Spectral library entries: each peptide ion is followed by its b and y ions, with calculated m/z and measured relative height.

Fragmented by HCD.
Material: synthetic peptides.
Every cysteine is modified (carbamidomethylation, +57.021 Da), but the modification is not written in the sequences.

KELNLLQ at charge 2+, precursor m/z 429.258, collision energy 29
m_z = 147.076, height = 100, label = y_1
m_z = 258.145, height = 3, label = b_2
m_z = 260.160, height = 13, label = y_2
m_z = 371.229, height = 10, label = b_3
m_z = 485.272, height = 11, label = b_4
m_z = 598.356, height = 48, label = b_5
m_z = 711.440, height = 30, label = b_6

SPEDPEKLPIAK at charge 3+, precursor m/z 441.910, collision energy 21
m_z = 147.113, height = 4, label = y_1
m_z = 185.092, height = 9, label = b_2
m_z = 214.647, height = 5, label = y_4++
m_z = 218.150, height = 4, label = y_2
m_z = 271.189, height = 3, label = y_5++
m_z = 314.135, height = 3, label = b_3
m_z = 335.237, height = 2, label = y_6++
m_z = 428.287, height = 21, label = y_4
m_z = 429.162, height = 35, label = b_4
m_z = 448.284, height = 100, label = y_8++
m_z = 448.722, height = 4, label = b_8++
m_z = 497.248, height = 2, label = b_9++
m_z = 505.798, height = 8, label = y_9++
m_z = 526.214, height = 1, label = b_5
m_z = 541.371, height = 7, label = y_5
m_z = 553.790, height = 2, label = b_10++
m_z = 570.319, height = 47, label = y_10++
m_z = 589.309, height = 6, label = b_11++
m_z = 618.845, height = 45, label = y_11++
m_z = 655.257, height = 5, label = b_6
m_z = 669.466, height = 5, label = y_6
m_z = 783.352, height = 5, label = b_7
m_z = 895.561, height = 2, label = y_8
m_z = 896.436, height = 1, label = b_8

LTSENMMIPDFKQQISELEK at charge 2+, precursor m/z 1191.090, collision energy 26
m_z = 276.155, height = 7, label = y_2
m_z = 389.239, height = 9, label = y_3
m_z = 431.214, height = 2, label = b_4
m_z = 518.282, height = 2, label = y_4
m_z = 545.257, height = 7, label = b_5
m_z = 605.314, height = 19, label = y_5
m_z = 676.297, height = 14, label = b_6
m_z = 704.336, height = 3, label = b_12++
m_z = 718.398, height = 6, label = y_6
m_z = 807.338, height = 27, label = b_7
m_z = 846.457, height = 3, label = y_7
m_z = 853.445, height = 2, label = y_14++
m_z = 918.965, height = 3, label = y_15++
m_z = 920.422, height = 38, label = b_8
m_z = 974.515, height = 10, label = y_8
m_z = 975.987, height = 7, label = y_16++
m_z = 996.974, height = 2, label = b_17++
m_z = 1084.024, height = 8, label = y_18++
m_z = 1118.037, height = 3, label = b_19++
m_z = 1132.501, height = 4, label = b_10
m_z = 1249.679, height = 20, label = y_10
m_z = 1461.758, height = 100, label = y_12
m_z = 1574.842, height = 10, label = y_13
m_z = 1705.883, height = 3, label = y_14

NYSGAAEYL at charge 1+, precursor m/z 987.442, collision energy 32
m_z = 132.102, height = 13, label = y_1
m_z = 278.114, height = 100, label = b_2
m_z = 295.165, height = 55, label = y_2
m_z = 365.146, height = 25, label = b_3
m_z = 422.167, height = 14, label = b_4
m_z = 493.204, height = 32, label = b_5
m_z = 564.241, height = 26, label = b_6
m_z = 693.284, height = 18, label = b_7

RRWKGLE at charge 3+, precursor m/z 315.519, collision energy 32
m_z = 148.060, height = 100, label = y_1
m_z = 157.108, height = 23, label = b_2++
m_z = 250.148, height = 12, label = b_3++
m_z = 261.145, height = 5, label = y_2
m_z = 313.210, height = 13, label = b_2
m_z = 314.196, height = 31, label = b_4++
m_z = 316.674, height = 7, label = y_5++
m_z = 342.706, height = 65, label = b_5++
m_z = 399.248, height = 10, label = b_6++
m_z = 499.289, height = 31, label = b_3
m_z = 632.340, height = 2, label = y_5
m_z = 684.405, height = 26, label = b_5

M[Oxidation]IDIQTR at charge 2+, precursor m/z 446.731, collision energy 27
m_z = 175.119, height = 5, label = y_1
m_z = 261.127, height = 11, label = b_2
m_z = 276.167, height = 9, label = y_2
m_z = 376.154, height = 8, label = b_3
m_z = 404.225, height = 18, label = y_3
m_z = 517.309, height = 24, label = y_4
m_z = 632.336, height = 100, label = y_5
m_z = 745.420, height = 13, label = y_6

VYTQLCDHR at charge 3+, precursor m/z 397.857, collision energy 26
m_z = 175.119, height = 30, label = y_1
m_z = 263.139, height = 16, label = b_2
m_z = 312.178, height = 55, label = y_2
m_z = 350.663, height = 8, label = y_5++
m_z = 414.693, height = 10, label = y_6++
m_z = 427.205, height = 10, label = y_3
m_z = 465.217, height = 100, label = y_7++
m_z = 546.748, height = 54, label = y_8++
m_z = 587.235, height = 49, label = y_4
m_z = 700.320, height = 80, label = y_5
m_z = 828.378, height = 23, label = y_6
m_z = 929.426, height = 5, label = y_7

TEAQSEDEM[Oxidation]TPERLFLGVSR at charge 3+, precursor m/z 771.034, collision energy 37
m_z = 175.119, height = 20, label = y_1
m_z = 231.098, height = 100, label = b_2
m_z = 262.151, height = 6, label = y_2
m_z = 302.135, height = 20, label = b_3
m_z = 418.241, height = 10, label = y_4
m_z = 430.193, height = 4, label = b_4
m_z = 474.293, height = 9, label = y_8++
m_z = 531.325, height = 7, label = y_5
m_z = 587.341, height = 40, label = y_10++
m_z = 637.864, height = 14, label = y_11++
m_z = 678.393, height = 11, label = y_6
m_z = 711.382, height = 9, label = y_12++
m_z = 775.903, height = 16, label = y_13++
m_z = 791.477, height = 10, label = y_7
m_z = 833.417, height = 17, label = y_14++
m_z = 897.938, height = 11, label = y_15++
m_z = 941.454, height = 42, label = y_16++
m_z = 1005.483, height = 8, label = y_17++
m_z = 1041.002, height = 14, label = y_18++

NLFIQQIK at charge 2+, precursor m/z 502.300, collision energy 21
m_z = 147.113, height = 4, label = y_1
m_z = 228.134, height = 43, label = b_2
m_z = 260.197, height = 2, label = y_2
m_z = 375.203, height = 20, label = b_3
m_z = 388.255, height = 3, label = y_3
m_z = 388.737, height = 6, label = y_6++
m_z = 445.279, height = 6, label = y_7++
m_z = 488.287, height = 3, label = b_4
m_z = 516.314, height = 14, label = y_4
m_z = 629.398, height = 35, label = y_5
m_z = 776.466, height = 100, label = y_6
m_z = 857.488, height = 2, label = b_7

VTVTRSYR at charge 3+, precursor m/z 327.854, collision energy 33
m_z = 175.119, height = 41, label = y_1
m_z = 201.123, height = 19, label = b_2
m_z = 291.161, height = 5, label = y_4++
m_z = 338.182, height = 5, label = y_2
m_z = 341.685, height = 14, label = y_5++
m_z = 391.219, height = 49, label = y_6++
m_z = 425.214, height = 23, label = y_3
m_z = 441.743, height = 100, label = y_7++
m_z = 682.363, height = 5, label = y_5

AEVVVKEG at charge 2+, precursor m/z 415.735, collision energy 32
m_z = 201.087, height = 100, label = b_2
m_z = 205.082, height = 2, label = y_2
m_z = 266.160, height = 3, label = y_5++
m_z = 300.155, height = 16, label = b_3
m_z = 333.177, height = 82, label = y_3
m_z = 399.224, height = 3, label = b_4
m_z = 432.245, height = 49, label = y_4
m_z = 531.314, height = 28, label = y_5
m_z = 630.382, height = 20, label = y_6

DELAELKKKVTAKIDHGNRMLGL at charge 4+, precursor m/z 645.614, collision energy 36
m_z = 132.102, height = 14, label = y_1
m_z = 189.123, height = 6, label = y_2
m_z = 245.077, height = 100, label = b_2
m_z = 358.161, height = 17, label = b_3
m_z = 429.198, height = 4, label = b_4
m_z = 449.240, height = 25, label = y_8++
m_z = 475.926, height = 2, label = y_13+++
m_z = 506.753, height = 8, label = y_9++
m_z = 508.949, height = 1, label = y_14+++
m_z = 551.647, height = 3, label = y_15+++
m_z = 558.241, height = 2, label = b_5
m_z = 563.295, height = 6, label = y_10++
m_z = 577.843, height = 2, label = b_10++
m_z = 589.349, height = 5, label = y_5
m_z = 594.345, height = 3, label = y_16+++
m_z = 607.347, height = 2, label = b_16+++
m_z = 627.343, height = 12, label = y_11++
m_z = 637.044, height = 8, label = y_17+++
m_z = 662.861, height = 5, label = y_12++
m_z = 674.738, height = 19, label = y_18+++
m_z = 703.392, height = 8, label = y_6
m_z = 713.385, height = 20, label = y_13++
m_z = 716.403, height = 5, label = b_19+++
m_z = 717.753, height = 15, label = y_19+++
m_z = 741.432, height = 57, label = y_20+++
m_z = 760.413, height = 30, label = y_7
m_z = 762.919, height = 20, label = y_14++
m_z = 779.126, height = 41, label = y_21+++
m_z = 816.785, height = 3, label = b_22+++
m_z = 826.967, height = 22, label = y_15++
m_z = 891.014, height = 20, label = y_16++
m_z = 897.472, height = 22, label = y_8
m_z = 955.062, height = 6, label = y_17++
m_z = 1011.604, height = 2, label = y_18++
m_z = 1012.499, height = 12, label = y_9
m_z = 1125.583, height = 6, label = y_10
m_z = 1253.678, height = 2, label = y_11